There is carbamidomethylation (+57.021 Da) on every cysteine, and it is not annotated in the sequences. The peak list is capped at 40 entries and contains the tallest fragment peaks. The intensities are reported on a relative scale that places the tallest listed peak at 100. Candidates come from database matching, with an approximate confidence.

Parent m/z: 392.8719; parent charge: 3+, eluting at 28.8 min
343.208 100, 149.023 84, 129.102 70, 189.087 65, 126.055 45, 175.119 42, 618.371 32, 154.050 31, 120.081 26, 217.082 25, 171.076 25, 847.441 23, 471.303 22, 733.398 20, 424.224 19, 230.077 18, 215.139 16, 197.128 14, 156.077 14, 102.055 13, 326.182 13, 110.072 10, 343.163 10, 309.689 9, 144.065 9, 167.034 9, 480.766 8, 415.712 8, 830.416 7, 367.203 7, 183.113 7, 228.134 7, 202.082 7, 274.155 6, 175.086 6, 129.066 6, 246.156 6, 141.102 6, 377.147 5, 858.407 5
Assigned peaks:
- y1, 175.119
- y2, 246.156
- y3, 343.208
- y4, 471.303
- y5, 618.371
- y5^2, 309.689
- y6, 733.398
- y6^2, 367.203
- y7, 847.441
- y7^2, 424.224
- y8^2, 480.766
- b2, 217.082
- y3-NH3, 326.182
- y7-NH3, 830.416
- y7-NH3^2, 415.712
- a2, 189.087
- int ND-CO, 202.082
- int IN, 228.134
- int ND, 230.077
- int IND, 343.163
- int NDF, 377.147
- immonium E, 102.055
- immonium F, 120.081
Putative peptide: SEINDFKPAR [almost certain]
Modifications: none; Calculated mass: 1175.5935 Da; Error: +0.3 ppm; Explained intensity: 57%; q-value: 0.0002; Protein match: Circadian clock oscillator protein KaiC (kaiC, Q79PF4); Protein positions: 365-374; Precursor neutral mass: 1175.594 Da; Order taken from the database: S1-E2

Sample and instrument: The sample comes from Synechococcus elongatus PCC 7942 = FACHB-805. Recorded for this sample: strain: PCC 7942; material: isolated thylakoid membranes; genotype: wild type; medium: BG11; treatment: growth light (40 µmol photons m-2 s-1); time: 14 days. The protease here was trypsin. Acquisition instrument: Q Exactive.